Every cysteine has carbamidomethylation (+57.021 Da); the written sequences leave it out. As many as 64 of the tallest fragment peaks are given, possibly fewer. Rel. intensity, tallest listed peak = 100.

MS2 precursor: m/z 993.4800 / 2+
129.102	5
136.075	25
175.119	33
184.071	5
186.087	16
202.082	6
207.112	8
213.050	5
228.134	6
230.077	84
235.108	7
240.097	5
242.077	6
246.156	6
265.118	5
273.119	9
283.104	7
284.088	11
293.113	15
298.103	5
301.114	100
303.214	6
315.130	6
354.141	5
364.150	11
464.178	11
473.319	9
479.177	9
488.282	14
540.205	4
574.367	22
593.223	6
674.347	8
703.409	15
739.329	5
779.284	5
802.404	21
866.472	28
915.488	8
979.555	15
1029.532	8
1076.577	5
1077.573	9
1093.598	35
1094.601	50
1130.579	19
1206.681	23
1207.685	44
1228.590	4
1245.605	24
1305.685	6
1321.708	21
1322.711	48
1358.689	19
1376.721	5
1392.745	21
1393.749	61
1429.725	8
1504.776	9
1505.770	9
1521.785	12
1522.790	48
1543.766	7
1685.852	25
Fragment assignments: 175.119 = y1 | 186.087 = b2 | 246.156 = y2 | 298.103 = b3-NH3 | 315.130 = b3 | 488.282 = y4 | 540.205 = b5-NH3 | 674.347 = y6 | 802.404 = y8 | 915.488 = y9 | 1029.532 = y10 | 1130.579 = y11 | 1245.605 = y12 | 1358.689 = y13 | 1429.725 = y14 | 1543.766 = y15
Ranking:
1. GQEQNALDTNLGAADEIAR	0.99
Modifications: none
Calculated monoisotopic mass: 1984.9450 Da
Mass error: +0.2 ppm
Matched intensity: 19%
Neutral mass: 1984.945 Da
Stretches of unproven order: G1-Q2, G12-A13, A14-D15, E16-I17
Likely co-fragmented peptide: NDAYEADINLYETGLKR, charge 2, m/z 992.98; its peaks: 230.077 = b2 | 301.114 = b3 | 303.214 = y2 | 464.178 = b4 | 473.319 = y4 | 574.367 = y5 | 593.223 = b5 | 703.409 = y6 | 779.284 = b7 | 866.472 = y7 | 979.555 = y8 | 1093.598 = y9 | 1206.681 = y10 | 1321.708 = y11 | 1392.745 = y12 | 1521.785 = y13

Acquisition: The sample was obtained from Prevotella intermedia ATCC 25611 = DSM 20706. Sample conditions: strain: ATCC 25611; medium: brain-heart infusion and tryptic soy broth with hemin, vitamin K and cysteine; time: 24 h growth. Proteins were subjected to digestion with trypsin. MS used: Orbitrap Fusion Lumos.